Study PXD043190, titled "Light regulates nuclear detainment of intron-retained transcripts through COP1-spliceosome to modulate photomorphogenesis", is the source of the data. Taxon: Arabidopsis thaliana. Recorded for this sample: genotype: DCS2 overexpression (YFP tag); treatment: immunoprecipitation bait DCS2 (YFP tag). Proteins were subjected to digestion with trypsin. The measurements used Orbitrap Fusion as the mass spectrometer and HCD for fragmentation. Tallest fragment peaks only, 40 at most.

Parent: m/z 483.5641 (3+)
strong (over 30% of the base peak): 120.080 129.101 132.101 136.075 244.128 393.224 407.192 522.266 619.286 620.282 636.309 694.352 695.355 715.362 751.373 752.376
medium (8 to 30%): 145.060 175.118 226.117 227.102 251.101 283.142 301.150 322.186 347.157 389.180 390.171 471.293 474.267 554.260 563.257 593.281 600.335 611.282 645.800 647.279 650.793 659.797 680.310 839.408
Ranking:
1. KDYFGSGGYRGEI [99%]
Modifications: none
Formula: C65H93N17O21
Error: -1.9 ppm
Residues whose order the peaks leave open: K1-D2, G8-Y9, R10-E12
Labelled peaks:
| m/z | ion |
|---|---|
| 120.08 | F immonium |
| 132.10 | y1 |
| 136.08 | Y immonium |
| 145.06 | int. GS |
| 226.12 | b2-H2O |
| 227.10 | b2-NH3 |
| 244.13 | b2 |
| 389.18 | b3-H2O |
| 407.19 | b3 |
| 474.27 | y4 |
| 554.26 | b4 |
| 611.28 | b5 |
| 694.35 | y6 |
| 751.37 | y7 |
Probably co-isolated: KGLTAEDVNEAFR (3+, m/z 483.91): y1 175.12, y2 322.19, y3 393.22, b5 471.29, y4 522.27, b6 600.34, y5 636.31, b7 715.36